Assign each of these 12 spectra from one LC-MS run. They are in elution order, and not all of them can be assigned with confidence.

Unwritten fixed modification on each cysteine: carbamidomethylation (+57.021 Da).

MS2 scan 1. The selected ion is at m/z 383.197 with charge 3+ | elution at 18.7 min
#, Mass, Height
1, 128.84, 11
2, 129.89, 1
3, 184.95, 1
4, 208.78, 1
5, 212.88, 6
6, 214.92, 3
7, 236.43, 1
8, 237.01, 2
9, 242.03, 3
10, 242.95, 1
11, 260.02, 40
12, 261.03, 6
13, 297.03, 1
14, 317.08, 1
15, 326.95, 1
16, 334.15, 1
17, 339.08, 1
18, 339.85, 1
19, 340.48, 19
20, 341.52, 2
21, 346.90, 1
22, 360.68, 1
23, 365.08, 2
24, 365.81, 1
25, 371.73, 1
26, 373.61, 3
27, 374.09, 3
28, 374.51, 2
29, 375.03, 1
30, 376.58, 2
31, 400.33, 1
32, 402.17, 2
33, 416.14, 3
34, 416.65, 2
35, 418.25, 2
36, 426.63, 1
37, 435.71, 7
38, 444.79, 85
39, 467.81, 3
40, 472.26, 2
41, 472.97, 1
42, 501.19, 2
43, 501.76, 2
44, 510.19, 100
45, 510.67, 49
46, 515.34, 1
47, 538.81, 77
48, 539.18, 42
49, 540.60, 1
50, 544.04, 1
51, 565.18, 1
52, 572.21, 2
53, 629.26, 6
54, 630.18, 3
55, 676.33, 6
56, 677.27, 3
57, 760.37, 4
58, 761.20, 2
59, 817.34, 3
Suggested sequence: AGMGGSSKPDLK
Confidence in the match: very high, 99%
Annotation:
128.84: b2
260.02: y2 or b3
340.48: y10^3+
374.09: b5
416.14: y8^2+
444.79: y9^2+ or b10^2+
472.26: y4
510.19: y10^2+
538.81: y11^2+
676.33: b8
677.27: b8 isotope

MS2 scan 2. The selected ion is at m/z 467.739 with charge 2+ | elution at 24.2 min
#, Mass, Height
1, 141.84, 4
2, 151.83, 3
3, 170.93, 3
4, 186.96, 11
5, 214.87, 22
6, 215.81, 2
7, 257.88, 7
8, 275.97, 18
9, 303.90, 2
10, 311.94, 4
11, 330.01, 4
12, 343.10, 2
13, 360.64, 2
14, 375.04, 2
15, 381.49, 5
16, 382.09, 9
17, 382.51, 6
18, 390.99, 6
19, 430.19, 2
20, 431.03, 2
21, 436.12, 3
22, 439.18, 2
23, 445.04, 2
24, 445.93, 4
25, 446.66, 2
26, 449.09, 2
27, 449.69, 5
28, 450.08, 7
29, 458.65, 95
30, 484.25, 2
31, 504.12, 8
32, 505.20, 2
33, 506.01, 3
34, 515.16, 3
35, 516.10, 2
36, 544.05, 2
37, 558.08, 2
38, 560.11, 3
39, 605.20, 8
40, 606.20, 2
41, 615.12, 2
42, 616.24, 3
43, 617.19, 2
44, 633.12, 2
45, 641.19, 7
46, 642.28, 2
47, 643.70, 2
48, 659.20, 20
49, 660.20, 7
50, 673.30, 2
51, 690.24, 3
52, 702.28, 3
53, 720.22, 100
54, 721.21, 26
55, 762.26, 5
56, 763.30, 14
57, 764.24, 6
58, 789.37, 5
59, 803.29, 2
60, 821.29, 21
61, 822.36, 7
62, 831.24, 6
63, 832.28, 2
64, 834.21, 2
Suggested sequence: LTDTLDEK
Confidence in the match: very high, 99%
Annotation:
186.96: a2
214.87: b2
275.97: y2
311.94: b3-H2O
330.01: b3
390.99: y3
458.65: p-H2O^2+
504.12: y4
505.20: y4 isotope
605.20: y5
606.20: y5 isotope
641.19: b6-H2O
642.28: b6-H2O isotope
659.20: b6
660.20: b6 isotope
702.28: y6-H2O
720.22: y6
721.21: y6 isotope
803.29: y7-H2O
821.29: y7
822.36: y7 isotope

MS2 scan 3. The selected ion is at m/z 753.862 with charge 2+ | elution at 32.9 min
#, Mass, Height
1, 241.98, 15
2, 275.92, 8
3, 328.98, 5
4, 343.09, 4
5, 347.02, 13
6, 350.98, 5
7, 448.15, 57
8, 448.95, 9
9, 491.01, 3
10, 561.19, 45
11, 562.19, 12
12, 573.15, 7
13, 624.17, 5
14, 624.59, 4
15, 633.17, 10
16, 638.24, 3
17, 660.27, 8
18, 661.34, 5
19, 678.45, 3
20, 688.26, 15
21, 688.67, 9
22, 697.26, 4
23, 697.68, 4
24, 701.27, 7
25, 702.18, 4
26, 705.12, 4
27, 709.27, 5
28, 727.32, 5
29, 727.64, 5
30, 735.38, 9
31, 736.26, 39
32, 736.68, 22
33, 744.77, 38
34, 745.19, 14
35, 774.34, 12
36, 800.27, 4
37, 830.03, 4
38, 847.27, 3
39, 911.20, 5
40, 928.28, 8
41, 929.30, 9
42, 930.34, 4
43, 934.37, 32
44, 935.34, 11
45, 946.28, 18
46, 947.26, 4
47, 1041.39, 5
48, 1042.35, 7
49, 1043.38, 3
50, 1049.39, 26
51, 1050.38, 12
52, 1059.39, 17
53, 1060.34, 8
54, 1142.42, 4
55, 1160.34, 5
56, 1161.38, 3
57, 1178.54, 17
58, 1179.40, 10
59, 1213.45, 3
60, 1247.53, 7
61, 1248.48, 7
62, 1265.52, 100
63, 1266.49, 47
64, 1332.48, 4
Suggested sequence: LQSEDCNVITATR
Confidence in the match: very high, 99%
Annotation:
241.98: b2
275.92: y2
347.02: y3
448.15: y4
448.95: y4 isotope
561.19: y5
562.19: y5 isotope
573.15: b5
633.17: y11^2+
660.27: y6
688.26: y12-H2O^2+
697.26: y12^2+
744.77: p-H2O^2+
774.34: y7
847.27: b7
928.28: b8-H2O
929.30: b8-NH3
930.34: b8-NH3 isotope
934.37: y8
935.34: y8 isotope
946.28: b8
947.26: b8 isotope
1041.39: b9-H2O
1042.35: b9-NH3
1043.38: b9-NH3 isotope
1049.39: y9
1050.38: y9 isotope
1059.39: b9
1060.34: b9 isotope
1142.42: b10-H2O
1178.54: y10
1179.40: y10 isotope
1213.45: b11-H2O
1247.53: y11-H2O
1248.48: y11-NH3
1265.52: y11
1266.49: y11 isotope
1332.48: b12

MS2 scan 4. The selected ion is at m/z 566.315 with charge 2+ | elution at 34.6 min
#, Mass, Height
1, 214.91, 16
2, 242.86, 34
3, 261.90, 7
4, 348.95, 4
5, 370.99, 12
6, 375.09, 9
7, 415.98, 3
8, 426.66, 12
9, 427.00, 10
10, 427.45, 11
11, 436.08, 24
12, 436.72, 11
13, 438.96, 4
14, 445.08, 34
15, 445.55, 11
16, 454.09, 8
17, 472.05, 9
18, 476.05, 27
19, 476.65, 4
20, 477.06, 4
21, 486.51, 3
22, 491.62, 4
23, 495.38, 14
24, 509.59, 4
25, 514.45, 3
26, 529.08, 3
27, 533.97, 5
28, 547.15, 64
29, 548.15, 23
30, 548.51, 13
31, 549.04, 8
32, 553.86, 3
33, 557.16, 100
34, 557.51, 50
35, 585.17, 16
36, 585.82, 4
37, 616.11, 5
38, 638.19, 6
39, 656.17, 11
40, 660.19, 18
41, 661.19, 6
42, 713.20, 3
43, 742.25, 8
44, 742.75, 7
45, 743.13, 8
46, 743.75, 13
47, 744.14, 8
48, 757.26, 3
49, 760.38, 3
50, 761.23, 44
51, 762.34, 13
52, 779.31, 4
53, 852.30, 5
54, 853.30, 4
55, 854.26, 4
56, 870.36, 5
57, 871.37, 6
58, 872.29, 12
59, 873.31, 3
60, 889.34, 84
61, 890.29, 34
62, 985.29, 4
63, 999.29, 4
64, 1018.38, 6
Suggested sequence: LEQTIATIDK
Confidence in the match: very high, 99%
Annotation:
214.91: a2
242.86: b2
261.90: y2
370.99: b3
375.09: y3
436.08: y8-H2O^2+
445.08: y8^2+
454.09: b4-H2O
472.05: b4
476.05: y4
509.59: y9^2+
529.08: y5-H2O
547.15: y5
548.15: y5 isotope
557.16: p-H2O^2+
585.17: b5
638.19: b6-H2O
656.17: b6
660.19: y6
661.19: y6 isotope
744.14: y7-NH3
757.26: b7
761.23: y7
762.34: y7 isotope
852.30: b8-H2O
870.36: b8
871.37: y8-H2O
872.29: y8-NH3
873.31: y8-NH3 isotope
889.34: y8
890.29: y8 isotope
985.29: b9
1018.38: y9

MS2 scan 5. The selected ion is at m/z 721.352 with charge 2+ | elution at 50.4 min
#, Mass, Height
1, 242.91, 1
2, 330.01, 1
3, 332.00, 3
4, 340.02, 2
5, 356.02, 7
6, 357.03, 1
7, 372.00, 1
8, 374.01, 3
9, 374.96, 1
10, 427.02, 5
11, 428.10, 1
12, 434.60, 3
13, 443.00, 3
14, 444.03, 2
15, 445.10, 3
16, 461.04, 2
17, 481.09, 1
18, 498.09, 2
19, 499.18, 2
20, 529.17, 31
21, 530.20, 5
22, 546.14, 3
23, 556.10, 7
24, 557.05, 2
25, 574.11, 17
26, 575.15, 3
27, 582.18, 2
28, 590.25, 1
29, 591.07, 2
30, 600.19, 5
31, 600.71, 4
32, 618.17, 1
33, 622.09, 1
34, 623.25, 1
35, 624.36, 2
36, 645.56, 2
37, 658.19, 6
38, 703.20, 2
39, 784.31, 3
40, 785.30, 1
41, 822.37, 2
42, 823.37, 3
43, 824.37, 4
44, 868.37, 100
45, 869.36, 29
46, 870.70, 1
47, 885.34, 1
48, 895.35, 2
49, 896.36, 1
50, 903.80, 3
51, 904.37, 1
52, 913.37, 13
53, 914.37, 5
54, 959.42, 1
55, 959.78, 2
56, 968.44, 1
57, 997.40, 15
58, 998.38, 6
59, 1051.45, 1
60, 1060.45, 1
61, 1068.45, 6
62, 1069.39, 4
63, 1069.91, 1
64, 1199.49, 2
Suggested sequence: ELMAEPLEPQER
Confidence in the match: very high, 99%
Annotation:
356.02: b3-H2O
357.03: b3-H2O isotope
374.01: b3
427.02: b4-H2O
428.10: b4-H2O isotope
434.60: y7^2+
445.10: b4
529.17: y4
530.20: y4 isotope
546.14: a5
556.10: b5-H2O
557.05: b5-H2O isotope
574.11: b5
575.15: b5 isotope
600.19: y10^2+
658.19: y5
784.31: b7
785.30: b7 isotope
868.37: y7
869.36: y7 isotope
895.35: b8-H2O
896.36: b8-H2O isotope
913.37: b8
914.37: b8 isotope
997.40: y8
998.38: y8 isotope
1068.45: y9
1069.39: y9 isotope
1199.49: y10

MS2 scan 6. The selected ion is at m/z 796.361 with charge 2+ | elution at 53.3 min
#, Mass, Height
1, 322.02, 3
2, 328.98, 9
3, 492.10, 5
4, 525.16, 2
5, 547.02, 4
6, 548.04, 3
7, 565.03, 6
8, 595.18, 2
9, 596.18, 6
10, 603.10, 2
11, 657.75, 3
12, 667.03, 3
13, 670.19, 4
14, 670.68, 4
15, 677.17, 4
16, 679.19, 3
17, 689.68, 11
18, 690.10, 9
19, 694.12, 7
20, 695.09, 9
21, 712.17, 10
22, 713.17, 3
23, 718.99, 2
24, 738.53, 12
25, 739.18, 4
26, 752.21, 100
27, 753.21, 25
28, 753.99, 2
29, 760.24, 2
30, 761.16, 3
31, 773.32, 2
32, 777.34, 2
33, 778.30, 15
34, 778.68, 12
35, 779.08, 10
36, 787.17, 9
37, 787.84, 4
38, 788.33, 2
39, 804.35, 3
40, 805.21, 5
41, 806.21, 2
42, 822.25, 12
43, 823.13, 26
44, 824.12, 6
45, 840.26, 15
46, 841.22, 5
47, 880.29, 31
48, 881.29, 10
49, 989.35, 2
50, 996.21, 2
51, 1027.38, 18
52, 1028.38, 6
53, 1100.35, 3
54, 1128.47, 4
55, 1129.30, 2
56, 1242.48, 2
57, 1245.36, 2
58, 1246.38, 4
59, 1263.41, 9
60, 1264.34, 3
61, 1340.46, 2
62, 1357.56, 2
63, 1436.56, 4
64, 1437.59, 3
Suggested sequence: AYDNTFQPYYGPR
Confidence in the match: very high, 99%
Annotation:
322.02: a3
328.98: y3
492.10: y4
547.02: b5-H2O
565.03: b5
679.19: y11^2+
694.12: b6-H2O
695.09: b6-NH3
712.17: b6
713.17: b6 isotope
752.21: y6
753.21: y6 isotope
787.17: p-H2O^2+
822.25: b7-H2O
823.13: b7-NH3
824.12: b7-NH3 isotope
840.26: b7
841.22: b7 isotope
880.29: y7
881.29: y7 isotope
1027.38: y8
1028.38: y8 isotope
1100.35: b9
1128.47: y9
1129.30: y9 isotope
1242.48: y10
1245.36: b10-H2O
1246.38: b10-NH3
1263.41: b10
1264.34: b10 isotope
1340.46: y11-NH3
1357.56: y11

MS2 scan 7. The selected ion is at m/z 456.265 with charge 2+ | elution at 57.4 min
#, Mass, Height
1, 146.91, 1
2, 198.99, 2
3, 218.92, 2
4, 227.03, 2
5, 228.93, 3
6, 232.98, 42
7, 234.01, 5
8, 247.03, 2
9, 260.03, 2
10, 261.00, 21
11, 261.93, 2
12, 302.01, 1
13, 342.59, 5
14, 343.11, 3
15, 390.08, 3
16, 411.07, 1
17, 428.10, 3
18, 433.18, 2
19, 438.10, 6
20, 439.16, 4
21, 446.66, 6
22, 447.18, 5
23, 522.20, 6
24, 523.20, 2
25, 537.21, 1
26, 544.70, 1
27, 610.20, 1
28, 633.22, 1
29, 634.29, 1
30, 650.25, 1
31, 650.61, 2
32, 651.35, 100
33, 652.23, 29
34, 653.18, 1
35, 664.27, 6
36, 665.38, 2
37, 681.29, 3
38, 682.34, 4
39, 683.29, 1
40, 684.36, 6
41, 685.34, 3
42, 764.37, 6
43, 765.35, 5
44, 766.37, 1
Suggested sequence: FIEYVLK
Confidence in the match: very high, 99%
Annotation:
232.98: a2
261.00: b2
390.08: b3
447.18: p-H2O^2+
522.20: y4
523.20: y4 isotope
651.35: y5
764.37: y6
765.35: b6
766.37: b6 isotope

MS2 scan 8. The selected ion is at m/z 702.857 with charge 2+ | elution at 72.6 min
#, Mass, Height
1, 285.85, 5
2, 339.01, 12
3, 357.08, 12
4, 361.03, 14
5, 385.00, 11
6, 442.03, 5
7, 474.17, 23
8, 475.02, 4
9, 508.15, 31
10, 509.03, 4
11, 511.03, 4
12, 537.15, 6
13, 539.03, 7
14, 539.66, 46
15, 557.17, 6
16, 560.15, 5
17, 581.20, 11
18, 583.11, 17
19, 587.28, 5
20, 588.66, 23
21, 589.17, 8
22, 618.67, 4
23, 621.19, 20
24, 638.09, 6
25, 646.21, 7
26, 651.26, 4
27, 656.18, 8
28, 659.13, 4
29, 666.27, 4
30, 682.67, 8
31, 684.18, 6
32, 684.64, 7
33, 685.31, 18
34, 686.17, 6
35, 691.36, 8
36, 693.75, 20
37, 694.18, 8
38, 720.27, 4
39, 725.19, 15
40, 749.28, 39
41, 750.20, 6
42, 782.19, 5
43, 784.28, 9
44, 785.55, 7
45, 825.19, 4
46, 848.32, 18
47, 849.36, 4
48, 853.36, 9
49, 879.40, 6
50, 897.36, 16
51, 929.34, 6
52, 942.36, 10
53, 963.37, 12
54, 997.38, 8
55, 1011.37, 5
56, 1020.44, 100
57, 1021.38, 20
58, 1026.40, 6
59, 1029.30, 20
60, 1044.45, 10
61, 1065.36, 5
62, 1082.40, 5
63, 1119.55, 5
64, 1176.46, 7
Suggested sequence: LDGVGDVQIFGER
Confidence in the match: low, 50%
Lower-ranked matches: LDGVGDVQLFGER [low, 50%]
Leucine and isoleucine cannot be told apart here.
Annotation, taking the likeliest candidate:
357.08: a4
361.03: y3
385.00: b4
442.03: b5
508.15: y4
509.03: y4 isotope
557.17: b6
560.15: y10^2+
588.66: y11^2+
621.19: y5
646.21: y12^2+
656.18: b7
693.75: p-H2O^2+
749.28: y6
750.20: y6 isotope
784.28: b8
848.32: y7
849.36: y7 isotope
879.40: b9-H2O
897.36: b9
963.37: y8
1020.44: y9
1021.38: y9 isotope
1026.40: b10-H2O
1044.45: b10
1119.55: y10
1176.46: y11

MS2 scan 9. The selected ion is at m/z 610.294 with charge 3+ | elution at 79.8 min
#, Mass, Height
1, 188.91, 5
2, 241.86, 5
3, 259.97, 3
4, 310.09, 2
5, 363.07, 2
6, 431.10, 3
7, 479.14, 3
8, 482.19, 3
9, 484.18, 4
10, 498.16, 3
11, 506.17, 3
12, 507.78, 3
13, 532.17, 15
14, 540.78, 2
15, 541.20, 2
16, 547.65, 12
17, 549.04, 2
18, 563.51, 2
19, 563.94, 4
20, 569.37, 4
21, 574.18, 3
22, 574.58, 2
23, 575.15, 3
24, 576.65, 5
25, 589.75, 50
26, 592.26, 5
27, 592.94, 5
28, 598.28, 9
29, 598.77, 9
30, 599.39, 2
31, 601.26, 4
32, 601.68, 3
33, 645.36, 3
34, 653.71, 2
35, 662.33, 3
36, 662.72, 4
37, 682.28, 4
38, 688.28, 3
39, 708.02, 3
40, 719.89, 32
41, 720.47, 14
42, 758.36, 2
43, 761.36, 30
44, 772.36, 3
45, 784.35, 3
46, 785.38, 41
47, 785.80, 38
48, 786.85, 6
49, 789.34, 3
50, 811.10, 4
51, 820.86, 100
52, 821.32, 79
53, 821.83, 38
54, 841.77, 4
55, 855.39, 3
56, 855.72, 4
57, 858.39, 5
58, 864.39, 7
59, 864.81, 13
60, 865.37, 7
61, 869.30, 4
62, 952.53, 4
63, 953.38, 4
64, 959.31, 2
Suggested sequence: TSAMDQDIDAVLAHVDK
Confidence in the match: very high, 99%
Annotation:
498.16: y4
506.17: b5
532.17: y10-H2O^2+ or y10-NH3^2+
540.78: y10^2+
547.65: y15^3+
569.37: y5
598.77: y11^2+
662.33: y12^2+
682.28: y6
719.89: y13^2+
785.38: y14^2+
820.86: y15^2+
864.81: y16^2+

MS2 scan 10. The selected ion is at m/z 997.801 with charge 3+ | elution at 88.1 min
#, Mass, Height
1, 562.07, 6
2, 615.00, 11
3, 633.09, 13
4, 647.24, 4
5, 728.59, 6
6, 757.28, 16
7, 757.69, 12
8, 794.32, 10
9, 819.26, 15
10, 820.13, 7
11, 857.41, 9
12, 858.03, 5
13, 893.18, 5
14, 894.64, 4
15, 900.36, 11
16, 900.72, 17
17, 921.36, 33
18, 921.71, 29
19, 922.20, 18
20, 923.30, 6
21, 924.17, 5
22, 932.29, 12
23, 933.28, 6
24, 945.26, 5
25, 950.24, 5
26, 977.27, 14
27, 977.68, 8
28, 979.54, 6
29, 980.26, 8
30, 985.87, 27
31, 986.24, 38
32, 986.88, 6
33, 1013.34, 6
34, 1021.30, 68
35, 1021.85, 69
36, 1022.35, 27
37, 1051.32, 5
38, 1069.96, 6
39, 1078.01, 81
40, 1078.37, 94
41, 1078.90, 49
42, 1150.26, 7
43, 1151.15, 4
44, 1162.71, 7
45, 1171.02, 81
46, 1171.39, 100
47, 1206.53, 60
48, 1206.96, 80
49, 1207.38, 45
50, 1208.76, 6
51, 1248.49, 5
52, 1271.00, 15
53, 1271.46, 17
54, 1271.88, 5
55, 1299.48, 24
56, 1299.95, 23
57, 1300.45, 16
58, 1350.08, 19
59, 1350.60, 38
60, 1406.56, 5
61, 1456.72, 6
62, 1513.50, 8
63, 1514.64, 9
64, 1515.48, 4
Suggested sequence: EYTGEAWLAEGATVGYLEQEPHLDANK
Confidence in the match: very high, 99%
Annotation:
562.07: b5-H2O
633.09: b6-H2O
647.24: y11^2+
757.28: y13^2+
794.32: y7
819.26: b7-H2O
820.13: b7-H2O isotope
857.41: y15^2+
893.18: y16^2+
900.72: y25^3+
921.36: y17^2+
932.29: b8-H2O
933.28: b8-H2O isotope
950.24: b8
986.24: y18^2+
1021.85: y19^2+
1051.32: y9
1078.37: y20^2+
1150.26: b10
1151.15: b10 isotope
1171.39: y21^2+
1206.96: y22^2+
1271.46: y23^2+
1299.48: y24^2+
1350.60: y25^2+
1456.72: y12
1513.50: y13
1514.64: y13 isotope

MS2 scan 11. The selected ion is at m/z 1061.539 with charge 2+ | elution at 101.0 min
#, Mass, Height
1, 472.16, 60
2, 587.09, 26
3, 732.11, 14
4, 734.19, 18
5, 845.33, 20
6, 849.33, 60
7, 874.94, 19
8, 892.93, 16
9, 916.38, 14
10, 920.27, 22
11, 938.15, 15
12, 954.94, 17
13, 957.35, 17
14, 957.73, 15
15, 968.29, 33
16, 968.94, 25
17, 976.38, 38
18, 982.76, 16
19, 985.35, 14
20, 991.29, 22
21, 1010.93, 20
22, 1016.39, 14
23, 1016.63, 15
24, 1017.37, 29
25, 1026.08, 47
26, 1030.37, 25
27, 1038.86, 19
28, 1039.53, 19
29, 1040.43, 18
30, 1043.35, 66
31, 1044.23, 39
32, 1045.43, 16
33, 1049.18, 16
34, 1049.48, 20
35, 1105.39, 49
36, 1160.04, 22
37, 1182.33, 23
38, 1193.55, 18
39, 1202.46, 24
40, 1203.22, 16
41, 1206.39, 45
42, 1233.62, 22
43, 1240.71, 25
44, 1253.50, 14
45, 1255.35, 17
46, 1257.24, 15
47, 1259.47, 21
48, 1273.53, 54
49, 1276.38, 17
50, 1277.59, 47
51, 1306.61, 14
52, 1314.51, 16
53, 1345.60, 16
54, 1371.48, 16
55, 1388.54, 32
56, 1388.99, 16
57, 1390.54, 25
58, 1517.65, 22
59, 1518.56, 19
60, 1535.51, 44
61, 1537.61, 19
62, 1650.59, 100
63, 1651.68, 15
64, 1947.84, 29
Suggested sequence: LAAVETFLATNAADFDPTVR
Confidence in the match: very high, 99%
Annotation:
472.16: y4
587.09: y5
732.11: b7
734.19: y6
845.33: b8
849.33: y7
916.38: b9
920.27: y8
991.29: y9
1017.37: b10
1105.39: y10
1202.46: b12
1206.39: y11
1259.47: y12-H2O
1273.53: b13
1277.59: y12
1371.48: b14-NH3
1388.54: b14
1390.54: y13
1517.65: b15-H2O
1535.51: b15
1537.61: y14
1650.59: b16
1651.68: b16 isotope
1947.84: b19

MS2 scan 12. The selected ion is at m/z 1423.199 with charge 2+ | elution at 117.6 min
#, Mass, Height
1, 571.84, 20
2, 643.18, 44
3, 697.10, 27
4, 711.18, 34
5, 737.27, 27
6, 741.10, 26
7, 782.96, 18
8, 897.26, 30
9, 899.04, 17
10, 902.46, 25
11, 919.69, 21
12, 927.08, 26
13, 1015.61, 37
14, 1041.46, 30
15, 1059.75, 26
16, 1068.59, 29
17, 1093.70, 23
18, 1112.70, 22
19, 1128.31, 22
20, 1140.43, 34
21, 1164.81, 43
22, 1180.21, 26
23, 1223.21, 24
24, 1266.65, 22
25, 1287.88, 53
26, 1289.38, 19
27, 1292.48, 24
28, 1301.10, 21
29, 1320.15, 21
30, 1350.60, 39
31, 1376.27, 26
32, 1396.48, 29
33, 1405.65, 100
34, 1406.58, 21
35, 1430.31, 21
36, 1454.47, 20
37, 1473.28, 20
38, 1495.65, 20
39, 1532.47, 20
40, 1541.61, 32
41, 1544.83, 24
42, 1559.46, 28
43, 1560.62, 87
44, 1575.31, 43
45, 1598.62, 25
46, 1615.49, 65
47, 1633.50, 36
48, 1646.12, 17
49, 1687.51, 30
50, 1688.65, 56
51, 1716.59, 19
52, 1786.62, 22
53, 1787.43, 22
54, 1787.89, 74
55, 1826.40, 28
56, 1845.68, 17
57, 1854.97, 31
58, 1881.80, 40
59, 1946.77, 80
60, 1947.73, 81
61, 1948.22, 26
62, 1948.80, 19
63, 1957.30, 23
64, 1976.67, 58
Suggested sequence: SALELSGAAVCVQSGTTTELNLADYFK
Confidence in the match: high, 90%
Annotation:
643.18: y5
711.18: b8-H2O
1041.46: b11-H2O
1140.43: b12-H2O
1223.21: y23^2+
1287.88: y24^2+
1559.46: y14
1687.51: y15
1716.59: b18-NH3
1786.62: y16
1787.43: y16 isotope
1845.68: b19-NH3
1946.77: y17
1947.73: y17 isotope

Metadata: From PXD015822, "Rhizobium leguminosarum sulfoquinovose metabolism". Sampled organism(s): Rhizobium cf. leguminosarum. The sample: material: whole cell lysate; treatment: sulfoquinovose. Peptides were generated by digestion with trypsin. Fragment spectra were generated by CID and measured on LTQ Orbitrap Elite. Expect fragment mass errors of up to 0.5 m/z.